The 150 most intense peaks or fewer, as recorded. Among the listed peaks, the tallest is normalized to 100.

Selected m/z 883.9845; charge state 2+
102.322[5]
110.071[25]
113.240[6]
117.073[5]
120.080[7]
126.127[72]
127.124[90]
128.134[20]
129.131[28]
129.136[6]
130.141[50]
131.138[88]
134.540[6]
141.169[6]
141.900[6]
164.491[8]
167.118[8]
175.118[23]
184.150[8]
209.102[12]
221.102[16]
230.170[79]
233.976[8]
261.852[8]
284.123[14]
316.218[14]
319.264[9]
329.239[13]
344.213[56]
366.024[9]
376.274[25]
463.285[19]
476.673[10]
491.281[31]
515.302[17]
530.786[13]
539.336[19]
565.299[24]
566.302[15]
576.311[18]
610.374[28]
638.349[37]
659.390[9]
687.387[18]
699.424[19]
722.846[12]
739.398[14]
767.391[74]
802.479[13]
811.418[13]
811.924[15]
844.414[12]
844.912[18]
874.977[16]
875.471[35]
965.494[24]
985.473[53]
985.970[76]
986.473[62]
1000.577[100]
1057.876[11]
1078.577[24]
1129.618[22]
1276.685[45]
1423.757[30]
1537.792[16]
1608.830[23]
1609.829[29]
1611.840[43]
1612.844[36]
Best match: (+229.16)-NFFEPTLLSNVTR
Posterior probability: 0.99
Other contenders: none
PTMs: a TMT 6/10/11-plex tag on the N-terminus
Chemical formula: C78[13C]4H128N19[15N]O23
Source protein: Succinate-semialdehyde dehydrogenase (ALDH5A1, A0ABI7ZDB1)
Residues: 406-418
Organism: Felis catus
Measured neutral mass: 1765.954 Da
Explained peaks: 120.080 = imm(F), 126.127 = reporter, 127.124 = reporter, 128.134 = reporter, 129.131 = reporter, 129.136 = reporter, 130.141 = reporter, 131.138 = reporter, 175.118 = y1, 230.170 = tag ion, 316.218 = a1, 344.213 = b1, 463.285 = a2, 491.281 = b2, 576.311 = y5, 638.349 = b3, 739.398 = a4, 767.391 = b4, 802.479 = y7, 874.977 = p-18(2+), 875.471 = p-17(2+), 965.494 = b6, 1000.577 = y9, 1078.577 = b7, 1129.618 = y10, 1276.685 = y11, 1423.757 = y12

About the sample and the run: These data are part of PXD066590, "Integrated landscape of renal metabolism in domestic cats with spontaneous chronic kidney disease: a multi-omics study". Species sampled: Felis catus. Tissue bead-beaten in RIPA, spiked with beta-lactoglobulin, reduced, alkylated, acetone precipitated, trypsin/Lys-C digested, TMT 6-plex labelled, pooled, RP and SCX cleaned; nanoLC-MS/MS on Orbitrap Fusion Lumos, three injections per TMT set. Recorded for this sample: material: kidney medulla. enzyme=trypsin. Analysis was carried out on Orbitrap Fusion Lumos.